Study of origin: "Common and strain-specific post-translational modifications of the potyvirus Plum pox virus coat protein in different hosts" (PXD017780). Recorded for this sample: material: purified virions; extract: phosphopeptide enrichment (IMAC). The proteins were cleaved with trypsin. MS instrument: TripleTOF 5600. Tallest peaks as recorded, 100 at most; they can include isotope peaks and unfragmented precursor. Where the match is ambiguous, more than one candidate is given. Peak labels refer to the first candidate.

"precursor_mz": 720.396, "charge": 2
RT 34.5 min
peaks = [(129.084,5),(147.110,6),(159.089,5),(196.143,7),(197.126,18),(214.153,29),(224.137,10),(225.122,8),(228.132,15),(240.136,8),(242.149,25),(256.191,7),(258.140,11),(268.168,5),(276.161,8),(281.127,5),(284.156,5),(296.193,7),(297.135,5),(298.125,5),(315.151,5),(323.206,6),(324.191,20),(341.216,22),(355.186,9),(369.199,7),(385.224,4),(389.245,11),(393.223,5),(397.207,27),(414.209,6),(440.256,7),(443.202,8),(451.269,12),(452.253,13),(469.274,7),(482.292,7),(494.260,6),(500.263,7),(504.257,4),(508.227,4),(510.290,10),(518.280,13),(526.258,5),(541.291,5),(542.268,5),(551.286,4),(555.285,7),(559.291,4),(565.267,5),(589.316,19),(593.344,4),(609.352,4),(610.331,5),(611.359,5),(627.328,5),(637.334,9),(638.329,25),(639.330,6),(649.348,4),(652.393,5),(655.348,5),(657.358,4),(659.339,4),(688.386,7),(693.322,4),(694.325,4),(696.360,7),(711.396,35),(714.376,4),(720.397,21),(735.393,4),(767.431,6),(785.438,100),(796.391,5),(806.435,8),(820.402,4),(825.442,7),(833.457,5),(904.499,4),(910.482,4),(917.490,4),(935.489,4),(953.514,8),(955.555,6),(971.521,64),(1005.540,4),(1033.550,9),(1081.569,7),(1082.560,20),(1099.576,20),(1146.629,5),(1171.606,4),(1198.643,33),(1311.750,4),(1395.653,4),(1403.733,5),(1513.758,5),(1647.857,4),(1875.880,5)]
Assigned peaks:
  785.438 y7
  971.521 y8
  711.396 parent-H2O^2+
  1198.643 y10
  214.153 a2
  397.207 internal PVAE
  242.149 b2
  638.329 b5-NH3
  341.216 b3
  720.397 parent^2+
  324.191 b3-NH3
  1099.576 y9
  1082.560 y9-NH3
  589.316 y5
  197.126 internal PV
  228.132 internal VQ
  518.280 y4
  452.253 b4-NH3
  451.269 b4-H2O
  389.245 y3
  258.140 y2-H2O
  510.290 internal PVAEI
  224.137 b2-H2O
  637.334 b5-H2O
  1033.550 b9-H2O
  276.161 y2
  953.514 y8-H2O
  225.122 b2-NH3
  469.274 b4
  1081.569 y9-H2O
  688.386 y6
  500.263 y4-H2O
  323.206 b3-H2O
  147.110 y1
  767.431 y7-H2O
  639.330 internal PVAEIE
  159.089 W immonium
  541.291 y9-H2O^2+
  655.348 b5
  833.457 b7-H2O
  1146.629 b10-H2O
  393.223 y7^2+
  735.393 b6-NH3
  1311.750 y11
  904.499 b8-H2O
Putative peptide: QLVQWPVAEIEK (confidence 99%)
Mods: none; Calculated mass: 1438.7820 Da; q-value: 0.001; Measured neutral mass: 1438.777 Da